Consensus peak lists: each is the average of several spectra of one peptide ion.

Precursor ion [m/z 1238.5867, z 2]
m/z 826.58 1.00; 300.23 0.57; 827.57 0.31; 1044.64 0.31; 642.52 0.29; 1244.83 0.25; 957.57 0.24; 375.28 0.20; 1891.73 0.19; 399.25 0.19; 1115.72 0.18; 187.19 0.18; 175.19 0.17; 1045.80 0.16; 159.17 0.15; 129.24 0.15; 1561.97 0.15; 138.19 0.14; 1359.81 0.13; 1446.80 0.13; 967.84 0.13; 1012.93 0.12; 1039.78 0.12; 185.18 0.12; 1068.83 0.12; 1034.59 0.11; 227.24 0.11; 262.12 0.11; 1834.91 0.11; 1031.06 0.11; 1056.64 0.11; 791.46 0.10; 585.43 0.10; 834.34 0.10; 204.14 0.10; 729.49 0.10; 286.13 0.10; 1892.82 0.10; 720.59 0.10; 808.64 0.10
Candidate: SVIVWGGTDDSDEASMPSPAVLSR (0.99)
Elemental formula: C105H166N28O39S
Matched peaks:
175.19 → y1
262.12 → y2
375.28 → y3
729.49 → y7
826.58 → y8
957.57 → y9
1044.64 → y10
1115.72 → y11
1244.83 → y12
1359.81 → y13
1446.80 → y14
1561.97 → y15
1039.78 → y20²⁺
187.19 → b2
300.23 → b3
399.25 → b4
585.43 → b5
808.64 → y8-H2O
642.52 → y6 or b6
1834.91 → y18 or b18
827.57 → y8 M+1
1045.80 → y10 M+1

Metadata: Material from Zea mays was analysed. Fragmentation was carried out by HCD. Fragment masses are of low resolution, good to about 0.5 m/z.